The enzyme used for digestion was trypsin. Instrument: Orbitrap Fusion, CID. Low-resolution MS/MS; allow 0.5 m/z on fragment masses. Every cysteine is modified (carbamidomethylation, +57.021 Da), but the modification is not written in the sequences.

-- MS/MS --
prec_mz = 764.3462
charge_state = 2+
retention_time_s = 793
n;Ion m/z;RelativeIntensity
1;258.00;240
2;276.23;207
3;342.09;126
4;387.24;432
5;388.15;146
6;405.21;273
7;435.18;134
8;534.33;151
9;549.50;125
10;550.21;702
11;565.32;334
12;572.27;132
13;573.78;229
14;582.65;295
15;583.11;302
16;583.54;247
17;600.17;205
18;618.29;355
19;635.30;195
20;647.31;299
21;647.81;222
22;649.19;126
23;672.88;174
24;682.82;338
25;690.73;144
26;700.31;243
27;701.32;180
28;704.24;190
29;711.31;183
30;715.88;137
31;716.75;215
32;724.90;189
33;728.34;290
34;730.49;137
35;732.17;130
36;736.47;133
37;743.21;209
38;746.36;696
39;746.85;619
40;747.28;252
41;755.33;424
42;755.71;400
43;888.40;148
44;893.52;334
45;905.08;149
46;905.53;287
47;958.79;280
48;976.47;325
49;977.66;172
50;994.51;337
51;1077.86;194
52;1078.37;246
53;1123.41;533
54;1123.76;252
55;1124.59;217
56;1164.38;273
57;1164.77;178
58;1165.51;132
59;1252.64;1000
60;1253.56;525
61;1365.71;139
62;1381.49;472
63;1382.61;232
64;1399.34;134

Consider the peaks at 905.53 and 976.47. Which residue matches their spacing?
Between the peaks lies a gap of 70.94, matching alanine (A), for which the residue mass is 71.04.

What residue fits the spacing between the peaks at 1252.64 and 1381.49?
A difference of 128.85 is observed; it matches glutamate (E), residue mass 129.04.

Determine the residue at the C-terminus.
Lysine, symbol K.

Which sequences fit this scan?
{"YAESTANRTEEEK": "99%"}

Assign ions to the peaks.
276.23 -> y2, 387.24 -> y3-H2O or y6-H2O^2+, 405.21 -> y3, 534.33 -> y4 or b5-H2O, 583.11 -> y10^2+, 635.30 -> y5, 647.31 -> y11^2+, 682.82 -> y12^2+, 755.33 -> precursor-H2O^2+, 888.40 -> y7-NH3, 893.52 -> b8, 905.53 -> y7, 976.47 -> y8, 977.66 -> y8 isotope, 994.51 -> b9, 1123.41 -> b10, 1164.38 -> y10, 1252.64 -> b11, 1253.56 -> b11 isotope, 1381.49 -> b12, 1382.61 -> b12 isotope